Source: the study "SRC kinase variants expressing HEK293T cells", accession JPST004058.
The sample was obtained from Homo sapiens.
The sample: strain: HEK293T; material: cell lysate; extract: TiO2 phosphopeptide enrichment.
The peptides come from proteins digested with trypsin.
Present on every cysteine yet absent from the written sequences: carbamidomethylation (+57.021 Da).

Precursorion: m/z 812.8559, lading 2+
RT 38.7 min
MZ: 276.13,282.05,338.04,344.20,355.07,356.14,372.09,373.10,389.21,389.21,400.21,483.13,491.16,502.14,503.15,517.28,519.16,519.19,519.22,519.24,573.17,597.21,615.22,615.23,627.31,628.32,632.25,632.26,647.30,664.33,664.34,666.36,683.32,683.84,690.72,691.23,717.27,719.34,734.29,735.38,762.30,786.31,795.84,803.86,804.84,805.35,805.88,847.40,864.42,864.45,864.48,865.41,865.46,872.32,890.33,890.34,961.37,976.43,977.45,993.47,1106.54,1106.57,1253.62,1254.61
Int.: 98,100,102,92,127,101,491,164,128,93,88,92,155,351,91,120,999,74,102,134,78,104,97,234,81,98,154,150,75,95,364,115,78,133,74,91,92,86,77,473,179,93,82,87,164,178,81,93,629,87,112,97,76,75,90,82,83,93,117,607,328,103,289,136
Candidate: Y[+79.9663]QFLEEAFQNQK
Probability: 60%
Alternative assignments: Y[+79.9663]QFIEEAFQNQK (prob. 35%)
Explained peaks, taking the likeliest candidate:
ion	m/z
y3	389.21
y4	517.28
y5	664.34
y6	735.38
y7	864.42
y8	993.47
y9	1106.54
y10	1253.62
y10 2+	627.31
b2	372.09
b3	519.16
b4	632.25
b6	890.33
b7	961.37
y5-NH3	647.30
y7-NH3	847.40
y8-NH3	976.43
b2-NH3	355.07
b3-NH3	502.14
b4-NH3	615.23
b6-H2O	872.32
precursor-H2O 2+	803.86
int QF	276.13
int FLEE	519.24